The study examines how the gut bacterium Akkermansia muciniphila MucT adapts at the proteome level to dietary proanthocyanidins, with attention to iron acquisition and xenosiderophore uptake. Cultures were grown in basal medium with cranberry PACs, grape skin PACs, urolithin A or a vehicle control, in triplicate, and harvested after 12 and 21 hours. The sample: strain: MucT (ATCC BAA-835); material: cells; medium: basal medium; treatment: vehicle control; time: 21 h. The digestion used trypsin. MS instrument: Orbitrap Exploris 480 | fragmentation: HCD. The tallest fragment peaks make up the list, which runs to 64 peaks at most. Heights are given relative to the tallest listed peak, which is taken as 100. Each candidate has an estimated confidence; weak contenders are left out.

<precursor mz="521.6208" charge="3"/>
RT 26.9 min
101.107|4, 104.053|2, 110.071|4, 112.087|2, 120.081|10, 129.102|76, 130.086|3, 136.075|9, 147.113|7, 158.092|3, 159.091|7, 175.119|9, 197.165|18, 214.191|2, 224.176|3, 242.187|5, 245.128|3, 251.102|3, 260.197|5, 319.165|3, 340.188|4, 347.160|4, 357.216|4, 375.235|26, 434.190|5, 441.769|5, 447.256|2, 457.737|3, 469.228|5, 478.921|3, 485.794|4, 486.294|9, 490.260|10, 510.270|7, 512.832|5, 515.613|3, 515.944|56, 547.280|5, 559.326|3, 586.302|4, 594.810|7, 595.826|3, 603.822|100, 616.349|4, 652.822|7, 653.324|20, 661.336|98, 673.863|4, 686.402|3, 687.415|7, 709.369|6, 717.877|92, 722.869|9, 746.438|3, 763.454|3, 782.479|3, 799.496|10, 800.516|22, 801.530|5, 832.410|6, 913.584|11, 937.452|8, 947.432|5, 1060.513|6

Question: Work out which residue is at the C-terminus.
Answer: Arginine, R.

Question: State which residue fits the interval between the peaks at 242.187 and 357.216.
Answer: The observed gap, 115.029, agrees with the residue mass of aspartate (D), 115.027.

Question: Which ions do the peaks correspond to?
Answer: 101.107: a1+, 110.071: Imm-H, 112.087: Imm-R-NH3, 120.081: Imm-F, 136.075: Imm-Y, 158.092: y1-NH3+, 175.119: y1+, 214.191: a2+, 224.176: b2-H2O+, 242.187: b2+, 245.128: y2-NH3+, 340.188: b3-NH3+, 357.216: b3+, 375.235: y3+, 447.256: b7-NH3++, 469.228: y7++, 478.921: y11+++, 490.260: y4+, 515.613: parent-H2O+++, 515.944: parent-NH3+++, 547.280: y8++, 586.302: b9-NH3++, 594.810: b9++, 603.822: y9++, 652.822: y10-NH3++, 653.324: y5+, 661.336: y10++, 709.369: y11-NH3++, 717.877: y11++, 763.454: b6+, 937.452: y7+

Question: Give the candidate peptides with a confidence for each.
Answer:
1. KIDLRHFYDLSR (very high, 99%)